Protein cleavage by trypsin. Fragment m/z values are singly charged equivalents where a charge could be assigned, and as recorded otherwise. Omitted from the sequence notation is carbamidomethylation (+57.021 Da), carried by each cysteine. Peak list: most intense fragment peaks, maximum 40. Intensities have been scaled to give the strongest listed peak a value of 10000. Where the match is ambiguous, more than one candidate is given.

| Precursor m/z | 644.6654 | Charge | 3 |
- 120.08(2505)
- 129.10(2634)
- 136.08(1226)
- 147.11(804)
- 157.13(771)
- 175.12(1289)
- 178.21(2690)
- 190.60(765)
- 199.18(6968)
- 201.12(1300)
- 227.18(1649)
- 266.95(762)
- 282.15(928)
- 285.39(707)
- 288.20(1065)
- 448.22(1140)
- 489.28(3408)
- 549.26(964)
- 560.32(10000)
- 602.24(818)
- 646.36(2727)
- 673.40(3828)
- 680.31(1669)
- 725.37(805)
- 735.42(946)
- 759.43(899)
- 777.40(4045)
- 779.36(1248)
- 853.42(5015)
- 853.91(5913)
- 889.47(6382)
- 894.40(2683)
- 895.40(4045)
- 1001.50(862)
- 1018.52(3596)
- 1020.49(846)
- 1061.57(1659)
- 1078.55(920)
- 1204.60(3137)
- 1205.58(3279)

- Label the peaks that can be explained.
  y1 +R 175.12
y2 +I 288.20
y4 +SN 489.28
y5 +A 560.32
y6 +I 673.40
y8 +SE 889.47
y9 +E 1018.52
y10 +W 1204.60
y15 2+ 853.42
b2 +LL 227.18
y9-NH3 1001.50
a2 199.18
int. LS 201.12

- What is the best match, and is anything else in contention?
  LLSNGDKWESEIASNIR, probability 99%

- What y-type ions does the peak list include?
  y1, y2, y4, y5, y6, y8, y9, y10 and y15.

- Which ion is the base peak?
  It is y5 at m/z 560.32: the last 5 residues (ASNIR), charge 1+.

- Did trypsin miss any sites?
  1; cleavage was missed after K7.

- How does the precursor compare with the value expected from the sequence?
  By calculation the m/z is 644.6656, which means an error of -0.3 ppm.